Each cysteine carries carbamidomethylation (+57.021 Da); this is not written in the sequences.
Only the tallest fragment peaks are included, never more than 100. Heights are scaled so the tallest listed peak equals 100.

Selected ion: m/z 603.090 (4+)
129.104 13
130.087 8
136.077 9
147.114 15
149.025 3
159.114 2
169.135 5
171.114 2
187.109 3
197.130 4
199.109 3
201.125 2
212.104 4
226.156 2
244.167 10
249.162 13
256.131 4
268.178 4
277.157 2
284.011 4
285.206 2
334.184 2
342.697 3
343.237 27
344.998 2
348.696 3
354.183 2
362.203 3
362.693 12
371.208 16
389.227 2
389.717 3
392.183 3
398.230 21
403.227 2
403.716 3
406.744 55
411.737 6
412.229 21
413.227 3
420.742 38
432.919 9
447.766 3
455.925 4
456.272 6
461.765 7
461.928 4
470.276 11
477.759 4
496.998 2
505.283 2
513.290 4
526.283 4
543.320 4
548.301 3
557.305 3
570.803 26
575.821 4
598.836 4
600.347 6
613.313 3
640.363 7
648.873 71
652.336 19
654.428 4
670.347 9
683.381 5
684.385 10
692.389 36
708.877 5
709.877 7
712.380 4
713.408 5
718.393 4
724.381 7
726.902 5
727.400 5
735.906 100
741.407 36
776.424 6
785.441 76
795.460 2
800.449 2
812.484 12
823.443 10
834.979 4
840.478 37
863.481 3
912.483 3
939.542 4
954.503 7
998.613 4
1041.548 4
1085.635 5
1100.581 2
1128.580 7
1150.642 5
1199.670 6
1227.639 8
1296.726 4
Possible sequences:
- KRPTSNGVVSSPNSTSRPTLPVK	almost certain, 99%
Modifications: none
Molecular formula: C102H177N33O34
Intensity explained: 70%
Bond coverage: 13 of 22
From protein: SUZ RNA-binding domain-containing (SZRD1, Q7Z422)
Position in protein: 64-86
Precursor neutral mass: 2408.331 Da
Explained peaks:
* 129.104 = y1-H2O+
* 130.087 = y1-NH3+
* 147.114 = y1+
* 159.114 = int(VS-CO)
* 169.135 = int(PV-CO)
* 171.114 = int(PT-CO)
* 187.109 = int(VS)
* 197.130 = int(PV)
* 199.109 = int(PT)
* 212.104 = int(PN)
* 268.178 = b2-NH3+
* 277.157 = b5-NH3++
* 285.206 = b2+
* 334.184 = b6-NH3++
* 342.697 = b6++
* 343.237 = y3+
* 362.203 = b7-H2O++
* 362.693 = b7-NH3++
* 371.208 = b7++
* 411.737 = b8-H2O++
* 412.229 = b8-NH3++
* 420.742 = b8++
* 432.919 = y12+++
* 461.765 = b9-NH3++
* 461.928 = y13+++
* 470.276 = b9++
* 505.283 = b10-NH3++
* 543.320 = y10++
* 548.301 = b11-H2O++
* 557.305 = b11++
* 598.836 = prec-NH3++++
* 600.347 = y11++
* 640.363 = y12-NH3++
* 648.873 = y12++
* 654.428 = y6+
* 683.381 = y13-H2O++
* 684.385 = b6+
* 692.389 = y13++
* 713.408 = a7+
* 724.381 = b7-NH3+
* 726.902 = y14-H2O++
* 727.400 = y14-NH3++
* 735.906 = y14++
* 741.407 = b7+
* 785.441 = y15++
* 812.484 = a8+
* 823.443 = b8-NH3+
* 834.979 = y16++
* 840.478 = b8+
* 863.481 = y17++
* 939.542 = b9+
* 998.613 = y9+
* 1085.635 = y10+
* 1199.670 = y11+
* 1296.726 = y12+

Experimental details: The sample was taken from Homo sapiens. Tandem mass spectra were obtained by HCD.